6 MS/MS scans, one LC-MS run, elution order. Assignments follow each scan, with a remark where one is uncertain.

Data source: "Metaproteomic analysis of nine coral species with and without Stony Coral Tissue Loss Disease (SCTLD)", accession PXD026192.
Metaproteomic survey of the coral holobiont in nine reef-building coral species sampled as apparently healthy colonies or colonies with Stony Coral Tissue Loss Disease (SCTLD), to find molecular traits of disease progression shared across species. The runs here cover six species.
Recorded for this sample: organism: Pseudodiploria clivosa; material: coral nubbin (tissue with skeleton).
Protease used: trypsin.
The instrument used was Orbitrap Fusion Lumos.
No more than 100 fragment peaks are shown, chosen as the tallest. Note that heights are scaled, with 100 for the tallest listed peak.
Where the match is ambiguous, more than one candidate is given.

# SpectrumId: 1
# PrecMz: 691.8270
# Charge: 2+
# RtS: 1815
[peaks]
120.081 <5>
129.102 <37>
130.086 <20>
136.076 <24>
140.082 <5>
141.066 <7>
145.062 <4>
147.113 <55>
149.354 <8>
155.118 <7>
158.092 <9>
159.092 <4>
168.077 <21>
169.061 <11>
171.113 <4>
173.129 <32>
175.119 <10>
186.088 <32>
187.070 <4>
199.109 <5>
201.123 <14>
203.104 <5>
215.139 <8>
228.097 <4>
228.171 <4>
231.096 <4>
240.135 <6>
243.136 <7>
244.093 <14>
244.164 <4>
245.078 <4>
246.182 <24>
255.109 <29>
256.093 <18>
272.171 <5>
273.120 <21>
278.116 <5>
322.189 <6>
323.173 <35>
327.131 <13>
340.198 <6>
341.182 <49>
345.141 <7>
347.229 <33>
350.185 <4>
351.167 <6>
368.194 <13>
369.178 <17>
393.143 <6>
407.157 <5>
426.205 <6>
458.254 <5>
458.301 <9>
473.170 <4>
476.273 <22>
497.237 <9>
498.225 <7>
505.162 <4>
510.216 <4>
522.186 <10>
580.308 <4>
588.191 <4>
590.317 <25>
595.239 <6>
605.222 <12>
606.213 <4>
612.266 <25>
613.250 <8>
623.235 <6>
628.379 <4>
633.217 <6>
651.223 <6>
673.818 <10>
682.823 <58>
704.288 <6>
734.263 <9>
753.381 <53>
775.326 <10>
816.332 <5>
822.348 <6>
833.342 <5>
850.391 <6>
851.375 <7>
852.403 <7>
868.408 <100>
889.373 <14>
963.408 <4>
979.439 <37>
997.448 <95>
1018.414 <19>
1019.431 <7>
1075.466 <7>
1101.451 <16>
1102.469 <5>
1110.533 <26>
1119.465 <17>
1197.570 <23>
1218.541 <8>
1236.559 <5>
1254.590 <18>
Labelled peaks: -
Best hit: unassigned

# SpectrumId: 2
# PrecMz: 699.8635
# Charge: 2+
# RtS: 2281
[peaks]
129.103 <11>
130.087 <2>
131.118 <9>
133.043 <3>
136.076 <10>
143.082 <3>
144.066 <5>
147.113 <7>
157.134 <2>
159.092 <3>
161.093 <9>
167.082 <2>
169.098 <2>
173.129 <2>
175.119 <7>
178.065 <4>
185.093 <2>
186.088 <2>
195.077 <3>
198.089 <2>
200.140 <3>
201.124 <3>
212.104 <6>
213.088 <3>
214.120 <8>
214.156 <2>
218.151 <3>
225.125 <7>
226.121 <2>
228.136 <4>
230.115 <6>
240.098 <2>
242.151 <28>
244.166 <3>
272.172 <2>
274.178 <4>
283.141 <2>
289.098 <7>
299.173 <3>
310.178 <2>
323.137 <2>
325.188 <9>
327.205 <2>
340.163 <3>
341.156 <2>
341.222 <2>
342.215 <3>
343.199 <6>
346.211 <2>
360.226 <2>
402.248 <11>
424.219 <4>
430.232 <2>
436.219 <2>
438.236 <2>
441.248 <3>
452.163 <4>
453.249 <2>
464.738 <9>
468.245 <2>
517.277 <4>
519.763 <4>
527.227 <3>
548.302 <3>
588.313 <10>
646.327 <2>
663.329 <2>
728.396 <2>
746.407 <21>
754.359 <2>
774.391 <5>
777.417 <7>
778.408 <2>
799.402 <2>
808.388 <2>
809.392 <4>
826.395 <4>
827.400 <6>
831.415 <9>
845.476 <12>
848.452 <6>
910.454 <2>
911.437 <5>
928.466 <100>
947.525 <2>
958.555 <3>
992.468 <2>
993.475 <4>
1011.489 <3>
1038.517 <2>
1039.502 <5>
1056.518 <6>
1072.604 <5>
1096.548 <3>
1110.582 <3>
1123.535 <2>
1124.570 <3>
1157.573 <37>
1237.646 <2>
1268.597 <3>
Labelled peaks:
175.119  y1
402.248  y3
517.277  y4
588.313  y5
774.391  y6
831.415  y7
928.466  y8
464.738  y8(2+)
1056.518  y9
1157.573  y10
242.151  b2
343.199  b3
911.437  y8-NH3
1039.502  y9-NH3
1268.597  y11-NH3
225.125  b2-NH3
325.188  b3-H2O
453.249  b4-H2O
214.156  a2
200.140  internal NL-CO
212.104  internal QT-H2O
226.121  internal QP
228.136  internal NL
230.115  internal QT
283.141  internal QPG
527.227  internal PGWAN[+0.9840]
159.092  immonium W
Best hit: IQTQPGWAN[+0.9840]NLR (secure)
Formula: C61H95N19O19; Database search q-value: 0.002

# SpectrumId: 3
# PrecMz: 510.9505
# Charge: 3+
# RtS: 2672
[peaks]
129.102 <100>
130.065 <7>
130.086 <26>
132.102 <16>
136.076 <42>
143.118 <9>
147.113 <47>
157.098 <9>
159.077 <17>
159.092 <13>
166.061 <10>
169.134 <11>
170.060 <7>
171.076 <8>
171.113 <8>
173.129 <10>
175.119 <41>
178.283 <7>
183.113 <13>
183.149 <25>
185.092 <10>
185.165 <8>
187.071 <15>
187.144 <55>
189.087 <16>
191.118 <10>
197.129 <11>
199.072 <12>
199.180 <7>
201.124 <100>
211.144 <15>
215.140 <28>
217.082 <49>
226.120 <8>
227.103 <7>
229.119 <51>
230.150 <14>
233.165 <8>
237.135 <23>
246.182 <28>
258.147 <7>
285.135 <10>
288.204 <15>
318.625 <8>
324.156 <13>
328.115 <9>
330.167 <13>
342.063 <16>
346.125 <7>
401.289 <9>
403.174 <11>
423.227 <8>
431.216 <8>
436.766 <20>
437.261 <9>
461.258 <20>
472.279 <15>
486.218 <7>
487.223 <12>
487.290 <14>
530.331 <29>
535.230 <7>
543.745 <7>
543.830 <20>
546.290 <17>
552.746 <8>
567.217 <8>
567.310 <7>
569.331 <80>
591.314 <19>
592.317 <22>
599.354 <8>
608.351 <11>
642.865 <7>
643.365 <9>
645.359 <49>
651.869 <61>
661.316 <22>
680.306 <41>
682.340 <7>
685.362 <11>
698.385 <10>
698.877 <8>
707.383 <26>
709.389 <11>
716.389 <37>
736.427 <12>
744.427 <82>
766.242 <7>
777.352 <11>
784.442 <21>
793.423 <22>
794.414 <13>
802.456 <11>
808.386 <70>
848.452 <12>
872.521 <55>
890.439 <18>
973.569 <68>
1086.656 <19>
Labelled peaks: -
Best hit: no peptide assigned

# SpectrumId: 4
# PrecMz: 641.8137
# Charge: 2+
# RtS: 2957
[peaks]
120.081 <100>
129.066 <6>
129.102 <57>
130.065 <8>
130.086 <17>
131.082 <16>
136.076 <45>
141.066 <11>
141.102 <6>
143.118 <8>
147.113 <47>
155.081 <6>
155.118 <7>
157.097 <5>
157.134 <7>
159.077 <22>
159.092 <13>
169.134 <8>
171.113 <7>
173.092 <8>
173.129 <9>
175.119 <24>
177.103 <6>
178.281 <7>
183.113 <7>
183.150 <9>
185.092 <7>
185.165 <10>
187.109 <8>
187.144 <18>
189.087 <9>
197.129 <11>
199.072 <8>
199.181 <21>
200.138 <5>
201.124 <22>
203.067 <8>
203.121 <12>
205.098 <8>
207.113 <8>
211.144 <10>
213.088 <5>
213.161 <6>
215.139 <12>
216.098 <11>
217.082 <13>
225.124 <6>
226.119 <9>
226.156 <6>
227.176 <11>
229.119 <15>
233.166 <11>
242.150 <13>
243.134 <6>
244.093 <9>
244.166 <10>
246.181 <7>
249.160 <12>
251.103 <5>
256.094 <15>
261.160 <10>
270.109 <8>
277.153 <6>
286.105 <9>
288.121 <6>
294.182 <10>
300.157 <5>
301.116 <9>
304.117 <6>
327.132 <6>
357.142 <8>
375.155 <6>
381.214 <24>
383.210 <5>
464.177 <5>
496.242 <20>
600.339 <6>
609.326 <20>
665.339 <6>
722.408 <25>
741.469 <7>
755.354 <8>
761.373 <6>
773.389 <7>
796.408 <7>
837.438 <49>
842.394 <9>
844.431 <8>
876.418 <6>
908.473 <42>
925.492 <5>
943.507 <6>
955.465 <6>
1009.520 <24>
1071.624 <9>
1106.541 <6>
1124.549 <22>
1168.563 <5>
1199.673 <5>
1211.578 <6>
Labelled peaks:
147.113  y1
294.182  y2
381.214  y3
496.242  y4
609.326  y5
722.408  y6
837.438  y7
908.473  y8
1009.520  y9
1124.549  y10
1211.578  y11
159.077  b2
375.155  b4
129.102  y1-H2O
130.086  y1-NH3
277.153  y2-NH3
1106.541  y10-H2O
141.066  b2-H2O
256.094  b3-H2O
357.142  b4-H2O
131.082  a2
270.109  internal N[+0.9840]TA-H2O
286.105  internal SN[+0.9840]T-H2O
288.121  internal N[+0.9840]TA
300.157  internal ADL
304.117  internal SN[+0.9840]T
120.081  immonium F
Best hit: ASN[+0.9840]TADLLN[+0.9840]SFK (secure)
Formula: C55H87N13O22; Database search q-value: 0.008

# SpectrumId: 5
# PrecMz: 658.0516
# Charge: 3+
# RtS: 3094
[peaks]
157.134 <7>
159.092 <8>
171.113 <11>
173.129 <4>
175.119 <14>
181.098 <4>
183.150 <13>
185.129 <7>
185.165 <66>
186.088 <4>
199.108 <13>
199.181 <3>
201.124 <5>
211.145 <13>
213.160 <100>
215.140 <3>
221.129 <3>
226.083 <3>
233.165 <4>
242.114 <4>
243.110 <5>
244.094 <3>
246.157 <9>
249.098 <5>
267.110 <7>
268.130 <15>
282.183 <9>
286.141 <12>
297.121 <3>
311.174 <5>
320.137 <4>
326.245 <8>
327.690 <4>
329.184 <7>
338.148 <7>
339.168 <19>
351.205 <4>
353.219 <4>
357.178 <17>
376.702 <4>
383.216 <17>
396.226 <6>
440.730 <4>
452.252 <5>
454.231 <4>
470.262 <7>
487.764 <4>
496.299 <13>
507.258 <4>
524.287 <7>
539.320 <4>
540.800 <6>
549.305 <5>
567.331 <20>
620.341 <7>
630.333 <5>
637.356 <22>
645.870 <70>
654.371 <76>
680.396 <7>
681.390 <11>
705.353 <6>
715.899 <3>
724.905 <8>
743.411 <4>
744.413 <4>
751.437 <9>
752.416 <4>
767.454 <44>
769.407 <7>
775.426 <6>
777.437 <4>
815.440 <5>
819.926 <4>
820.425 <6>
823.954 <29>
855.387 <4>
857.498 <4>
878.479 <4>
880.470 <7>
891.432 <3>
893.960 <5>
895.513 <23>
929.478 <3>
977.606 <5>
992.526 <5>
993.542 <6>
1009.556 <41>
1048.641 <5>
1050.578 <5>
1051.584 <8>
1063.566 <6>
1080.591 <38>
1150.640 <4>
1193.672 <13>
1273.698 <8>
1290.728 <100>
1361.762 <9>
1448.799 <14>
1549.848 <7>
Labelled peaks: -
Best hit: unidentified

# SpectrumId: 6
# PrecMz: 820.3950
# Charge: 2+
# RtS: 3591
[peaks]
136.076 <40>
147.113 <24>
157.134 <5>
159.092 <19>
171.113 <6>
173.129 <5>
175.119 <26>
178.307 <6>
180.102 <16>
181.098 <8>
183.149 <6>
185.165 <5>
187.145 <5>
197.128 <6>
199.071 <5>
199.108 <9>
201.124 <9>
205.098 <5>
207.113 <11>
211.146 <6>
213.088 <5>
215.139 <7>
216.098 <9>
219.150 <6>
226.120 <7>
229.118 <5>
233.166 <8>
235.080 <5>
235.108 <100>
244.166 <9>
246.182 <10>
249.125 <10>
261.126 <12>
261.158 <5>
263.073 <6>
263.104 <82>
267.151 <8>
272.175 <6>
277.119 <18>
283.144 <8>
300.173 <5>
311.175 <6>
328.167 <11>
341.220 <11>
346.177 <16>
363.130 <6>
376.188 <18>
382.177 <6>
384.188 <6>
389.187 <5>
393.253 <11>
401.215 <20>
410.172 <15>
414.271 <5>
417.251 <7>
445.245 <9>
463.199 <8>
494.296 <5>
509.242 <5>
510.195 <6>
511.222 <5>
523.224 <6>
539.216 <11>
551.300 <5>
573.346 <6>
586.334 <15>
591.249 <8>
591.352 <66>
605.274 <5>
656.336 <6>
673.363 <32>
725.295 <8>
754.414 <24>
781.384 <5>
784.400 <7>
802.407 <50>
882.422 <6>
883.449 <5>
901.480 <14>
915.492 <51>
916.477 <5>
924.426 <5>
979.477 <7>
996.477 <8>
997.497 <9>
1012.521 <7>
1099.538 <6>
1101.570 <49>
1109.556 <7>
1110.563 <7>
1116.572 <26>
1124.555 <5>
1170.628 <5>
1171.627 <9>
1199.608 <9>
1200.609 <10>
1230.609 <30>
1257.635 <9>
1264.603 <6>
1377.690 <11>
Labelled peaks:
175.119  y1
401.215  y3
586.334  y5
673.363  y6
802.407  y7
915.492  y8
1101.570  y9
1230.609  y10
1377.690  y11
263.104  b2
410.172  b3
539.216  b4
725.295  b5
384.188  y3-NH3
656.336  y6-NH3
784.400  y7-H2O
235.108  a2
382.177  a3
511.222  a4
249.125  internal FE-CO
272.175  internal WL-CO
277.119  internal FE
300.173  internal WL
463.199  internal FEW
159.092  immonium W
Best hit: DFFEWLESGKPER (secure)
Formula: C76H106N18O23; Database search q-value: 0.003